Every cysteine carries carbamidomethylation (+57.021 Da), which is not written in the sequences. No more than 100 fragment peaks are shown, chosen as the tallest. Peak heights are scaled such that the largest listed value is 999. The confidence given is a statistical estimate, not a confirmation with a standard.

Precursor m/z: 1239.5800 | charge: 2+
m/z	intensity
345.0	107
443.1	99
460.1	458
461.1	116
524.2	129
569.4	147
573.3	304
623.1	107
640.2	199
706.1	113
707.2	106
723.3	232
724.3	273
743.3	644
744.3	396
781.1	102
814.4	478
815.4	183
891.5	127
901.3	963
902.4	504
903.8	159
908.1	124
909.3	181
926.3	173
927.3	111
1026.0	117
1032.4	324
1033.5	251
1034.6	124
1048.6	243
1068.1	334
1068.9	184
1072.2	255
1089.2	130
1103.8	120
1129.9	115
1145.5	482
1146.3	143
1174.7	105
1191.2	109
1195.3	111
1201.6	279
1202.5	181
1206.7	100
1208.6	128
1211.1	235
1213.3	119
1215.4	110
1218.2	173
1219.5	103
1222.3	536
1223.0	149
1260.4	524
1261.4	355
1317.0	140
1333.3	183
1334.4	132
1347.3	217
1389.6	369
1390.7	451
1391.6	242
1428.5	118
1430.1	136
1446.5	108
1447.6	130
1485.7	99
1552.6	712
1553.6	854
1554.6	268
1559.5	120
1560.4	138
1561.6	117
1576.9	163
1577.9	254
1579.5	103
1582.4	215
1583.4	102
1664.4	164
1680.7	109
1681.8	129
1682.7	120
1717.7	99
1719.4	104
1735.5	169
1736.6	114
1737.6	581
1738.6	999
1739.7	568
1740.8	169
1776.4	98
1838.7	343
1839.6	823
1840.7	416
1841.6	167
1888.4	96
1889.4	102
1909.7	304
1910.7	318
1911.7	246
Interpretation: YGYNAATGQYEDLMSAGIIDPTK [0.99]
Modifications: none
Elemental formula: C109H164N26O38S
Monoisotopic mass: 2477.1421 Da
Mass error: +1.4 ppm
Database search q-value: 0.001
Neutral mass: 2477.145 Da
Peak identities: {"y3 +PTK": 345.0, "y4 +D": 460.1, "y7 +GII": 743.3, "y8 +A": 814.4, "y9 +S": 901.3, "y10 +M": 1032.4, "y11 +L": 1145.5, "y12 +D": 1260.4, "y13 +E": 1389.6, "y14 +Y": 1552.6, "y15 +Q": 1680.7, "y16 +G": 1737.6, "y17 +T": 1838.7, "y18 +A": 1909.7, "b6": 640.2, "b9 +TGQ": 926.3, "b10 +Y": 1089.2, "b12 +ED": 1333.3, "b13 +L": 1446.5, "b16 +MSA": 1735.5, "y4-NH3": 443.1, "b6-NH3": 623.1, "b7-NH3": 724.3, "b8-NH3": 781.1, "b9-NH3": 909.3, "b10-NH3": 1072.2, "b13-H2O": 1428.5, "b14-H2O": 1559.5, "b14-NH3": 1560.4, "y11 2+ or y5": 573.3, "y4 isotope": 461.1, "y7 isotope": 744.3, "y8 isotope": 815.4, "y9 isotope": 902.4, "b9 isotope": 927.3, "y10 isotope": 1033.5, "y12 isotope": 1261.4, "b12 isotope": 1334.4, "y14 isotope": 1553.6, "b14-NH3 isotope": 1561.6, "y15 isotope": 1681.8, "b16 isotope": 1736.6, "y18 isotope": 1910.7}

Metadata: Proteolysis was carried out with trypsin. Ion dissociation was performed by CID. Fragment masses are of low resolution, good to about 0.5 m/z.